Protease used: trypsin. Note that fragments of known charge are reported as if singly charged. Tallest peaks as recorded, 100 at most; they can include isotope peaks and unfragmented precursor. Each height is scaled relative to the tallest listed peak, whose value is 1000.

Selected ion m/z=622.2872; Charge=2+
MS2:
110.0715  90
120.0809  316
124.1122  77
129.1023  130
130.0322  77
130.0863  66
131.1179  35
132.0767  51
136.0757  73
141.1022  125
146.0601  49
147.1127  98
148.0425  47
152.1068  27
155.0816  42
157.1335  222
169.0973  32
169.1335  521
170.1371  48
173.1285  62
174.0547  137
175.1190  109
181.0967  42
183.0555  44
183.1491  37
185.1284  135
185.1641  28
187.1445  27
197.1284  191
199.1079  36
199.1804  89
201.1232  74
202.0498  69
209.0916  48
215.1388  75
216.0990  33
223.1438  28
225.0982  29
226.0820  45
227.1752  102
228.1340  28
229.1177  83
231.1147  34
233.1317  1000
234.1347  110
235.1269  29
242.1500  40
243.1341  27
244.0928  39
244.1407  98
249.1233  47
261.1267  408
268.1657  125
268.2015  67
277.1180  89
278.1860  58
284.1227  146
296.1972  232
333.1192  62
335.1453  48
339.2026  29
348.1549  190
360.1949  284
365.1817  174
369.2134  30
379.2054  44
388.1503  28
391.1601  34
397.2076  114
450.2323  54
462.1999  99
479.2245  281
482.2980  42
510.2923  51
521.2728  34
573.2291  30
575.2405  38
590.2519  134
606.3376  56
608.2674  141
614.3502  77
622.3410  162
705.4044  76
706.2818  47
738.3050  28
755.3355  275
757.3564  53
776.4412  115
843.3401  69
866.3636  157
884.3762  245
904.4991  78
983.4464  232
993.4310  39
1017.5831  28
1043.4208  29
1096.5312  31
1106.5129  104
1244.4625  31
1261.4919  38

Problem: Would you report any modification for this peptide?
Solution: Yes, namely oxidation on M1 and dioxidation on W8.

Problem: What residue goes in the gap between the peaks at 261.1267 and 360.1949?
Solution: The distance between the peaks is 99.0682, which fits the residue mass of valine (V), 99.0684.

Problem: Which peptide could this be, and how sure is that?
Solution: M[Oxidation]LVEFENW[Dioxidation]K
ID confidence: strong, 90%
Runners-up: none in contention

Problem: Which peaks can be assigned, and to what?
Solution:
m/z 147.11: y1
m/z 365.18: y2
m/z 479.22: y3
m/z 608.27: y4
m/z 755.34: y5
m/z 884.38: y6
m/z 983.45: y7
m/z 1096.53: y8
m/z 261.13: b2
m/z 360.19: b3
m/z 129.10: y1-H2O
m/z 130.09: y1-NH3
m/z 348.15: y2-NH3
m/z 462.20: y3-NH3
m/z 590.25: y4-H2O
m/z 738.31: y5-NH3
m/z 866.36: y6-H2O
m/z 197.13: b2-CH4SO
m/z 296.20: b3-CH4SO
m/z 233.13: a2
m/z 201.12: internal VE-CO
m/z 216.10: internal EN-CO
m/z 226.08: internal EN-H2O
m/z 229.12: internal VE
m/z 244.09: internal EN
m/z 249.12: internal EF-CO
m/z 277.12: internal EF
m/z 333.12: internal NW[Dioxidation]
m/z 391.16: internal FEN
m/z 120.08: imm F
m/z 234.13: a2 M+1

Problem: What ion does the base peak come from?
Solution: m/z: 233.1317 | Ion: a2 | Description: the first 2 residues (ML), charge 1+, minus CO

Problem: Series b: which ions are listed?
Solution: b2 and b3.

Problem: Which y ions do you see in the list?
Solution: y1, y2, y3, y4, y5, y6, y7 and y8.